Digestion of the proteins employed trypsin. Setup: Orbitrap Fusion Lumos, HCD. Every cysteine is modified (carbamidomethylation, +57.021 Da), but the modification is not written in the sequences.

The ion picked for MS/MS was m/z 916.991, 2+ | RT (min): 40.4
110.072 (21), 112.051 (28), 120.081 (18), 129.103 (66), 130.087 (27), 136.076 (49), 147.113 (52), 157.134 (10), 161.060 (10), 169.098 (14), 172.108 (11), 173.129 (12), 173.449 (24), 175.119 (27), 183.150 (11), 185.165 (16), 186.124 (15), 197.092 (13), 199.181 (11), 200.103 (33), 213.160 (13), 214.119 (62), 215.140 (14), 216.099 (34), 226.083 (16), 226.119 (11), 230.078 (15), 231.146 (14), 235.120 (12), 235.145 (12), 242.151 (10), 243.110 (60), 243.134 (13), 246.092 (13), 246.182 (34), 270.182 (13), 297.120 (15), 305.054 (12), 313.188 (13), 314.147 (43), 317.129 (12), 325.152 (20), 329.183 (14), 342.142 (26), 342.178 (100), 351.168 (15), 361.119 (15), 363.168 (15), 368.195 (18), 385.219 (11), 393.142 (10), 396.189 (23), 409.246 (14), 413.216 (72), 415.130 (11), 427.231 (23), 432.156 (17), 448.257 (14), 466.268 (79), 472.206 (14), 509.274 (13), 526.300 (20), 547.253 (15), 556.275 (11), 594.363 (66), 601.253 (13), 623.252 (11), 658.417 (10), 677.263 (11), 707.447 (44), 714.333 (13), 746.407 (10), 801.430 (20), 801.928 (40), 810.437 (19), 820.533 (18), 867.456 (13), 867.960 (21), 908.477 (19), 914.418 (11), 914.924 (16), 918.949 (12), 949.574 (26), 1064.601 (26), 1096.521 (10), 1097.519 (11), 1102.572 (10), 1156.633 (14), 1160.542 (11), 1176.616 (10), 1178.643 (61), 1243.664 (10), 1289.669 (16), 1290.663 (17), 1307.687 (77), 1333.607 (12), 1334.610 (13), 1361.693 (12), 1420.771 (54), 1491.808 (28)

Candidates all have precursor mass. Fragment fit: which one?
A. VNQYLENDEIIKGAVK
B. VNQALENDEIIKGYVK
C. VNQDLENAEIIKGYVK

The peptide is VNQALENDEIIKGYVK (B).

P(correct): 99%
Ion assignments: [(342.178, "b(3)"), (466.268, "y(4)"), (1307.687, "y(11)"), (413.216, "b(4)"), (594.363, "y(5)"), (129.103, "y(1)-H2O"), (214.119, "b(2)"), (1178.643, "y(10)"), (243.110, "NQ internal"), (1420.771, "y(12)"), (147.113, "y(1)"), (136.076, "immonium Y"), (707.447, "y(6)"), (314.147, "NQA internal"), (801.928, "y(14)-NH3++"), (246.182, "y(2)"), (200.103, "QA internal"), (1491.808, "y(13)"), (130.087, "y(1)-NH3"), (949.574, "y(8)"), (1064.601, "y(9)"), (396.189, "b(4)-NH3"), (427.231, "NQAL internal"), (867.960, "y(15)++ iso1"), (526.300, "b(5)"), (325.152, "b(3)-NH3"), (801.430, "y(14)-H2O++"), (908.477, "prec-NH3++"), (810.437, "y(14)++"), (820.533, "y(7)"), (1290.663, "y(11)-NH3"), (1289.669, "y(11)-H2O"), (186.124, "a(2)"), (230.078, "ND internal"), (448.257, "y(4)-H2O"), (472.206, "LEND internal"), (215.140, "LE-CO internal"), (409.246, "y(3)"), (313.188, "QAL internal"), (509.274, "b(5)-NH3"), (197.092, "b(2)-NH3"), (867.456, "y(15)++"), (243.134, "LE internal"), (385.219, "a(4)"), (172.108, "QA-CO internal"), (746.407, "y(13)++")]